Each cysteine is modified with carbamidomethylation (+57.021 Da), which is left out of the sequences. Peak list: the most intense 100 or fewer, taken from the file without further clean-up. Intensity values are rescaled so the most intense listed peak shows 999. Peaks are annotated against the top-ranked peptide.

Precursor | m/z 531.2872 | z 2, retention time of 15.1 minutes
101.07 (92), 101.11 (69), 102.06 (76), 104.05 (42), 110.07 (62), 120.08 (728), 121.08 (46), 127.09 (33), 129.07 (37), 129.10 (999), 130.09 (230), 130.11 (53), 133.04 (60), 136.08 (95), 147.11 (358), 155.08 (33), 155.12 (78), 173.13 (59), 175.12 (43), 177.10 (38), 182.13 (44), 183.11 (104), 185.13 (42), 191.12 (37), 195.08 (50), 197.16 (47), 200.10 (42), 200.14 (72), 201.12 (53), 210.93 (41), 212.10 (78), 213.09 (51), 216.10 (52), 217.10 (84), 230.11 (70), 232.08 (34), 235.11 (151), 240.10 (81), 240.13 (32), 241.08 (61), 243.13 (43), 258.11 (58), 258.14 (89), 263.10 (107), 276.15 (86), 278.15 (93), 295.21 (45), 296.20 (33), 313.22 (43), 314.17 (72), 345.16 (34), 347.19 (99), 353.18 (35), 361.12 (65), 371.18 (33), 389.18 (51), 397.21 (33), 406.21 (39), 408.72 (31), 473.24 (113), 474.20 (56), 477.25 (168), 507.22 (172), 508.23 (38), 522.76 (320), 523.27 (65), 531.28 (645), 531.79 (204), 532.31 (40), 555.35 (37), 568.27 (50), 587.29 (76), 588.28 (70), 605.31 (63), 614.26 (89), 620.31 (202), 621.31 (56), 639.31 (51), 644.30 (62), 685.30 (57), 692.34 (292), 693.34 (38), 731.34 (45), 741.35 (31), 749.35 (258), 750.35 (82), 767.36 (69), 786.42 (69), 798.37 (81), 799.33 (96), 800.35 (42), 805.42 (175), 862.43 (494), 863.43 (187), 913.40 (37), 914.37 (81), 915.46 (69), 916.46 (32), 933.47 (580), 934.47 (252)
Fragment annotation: y1 at 147.11, y2 at 276.15, y3 at 347.19, y4 at 507.22, y5 at 620.31, y6 at 749.35, y7 at 862.43, y8 at 933.47, b2 at 200.14, b3 at 313.22, b5 at 555.35, b7 at 786.42, b8 at 915.46, y1-H2O at 129.10, y1-NH3 at 130.09, y2-H2O at 258.14, y6-H2O at 731.34, b2-H2O at 182.13, b2-NH3 at 183.11, b3-H2O at 295.21, b3-NH3 at 296.20, a1 at 101.11, parent++ at 531.28, ALE internal at 314.17, LCA internal at 345.16, CAE internal at 361.12, ELCA internal at 474.20, imm E at 102.06, imm C(cam) at 133.04, y1-H2O isotope at 130.11, y4 isotope at 508.23, parent++ isotope at 531.79, y5 isotope at 621.31, y6 isotope at 750.35, y7 isotope at 863.43, b8 isotope at 916.46, y8 isotope at 934.47
Sequence: KALELCAEK (prob. 99%)
Modified residues: only the fixed ones | Formula: C45H80N12O15S | Precursor error: +1.1 ppm | Share of listed intensity explained: 55% | Bond coverage: 8 of 8 | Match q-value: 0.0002 | Measured neutral mass: 1060.560 Da | Order taken from the database: none

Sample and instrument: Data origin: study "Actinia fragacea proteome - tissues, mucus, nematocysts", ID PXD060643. Species of origin: Actinia fragacea. Experimental condition: extract: SDT buffer protein extract, trypsin digest. Enzymatic digestion was performed using trypsin. The data come from Q Exactive HF.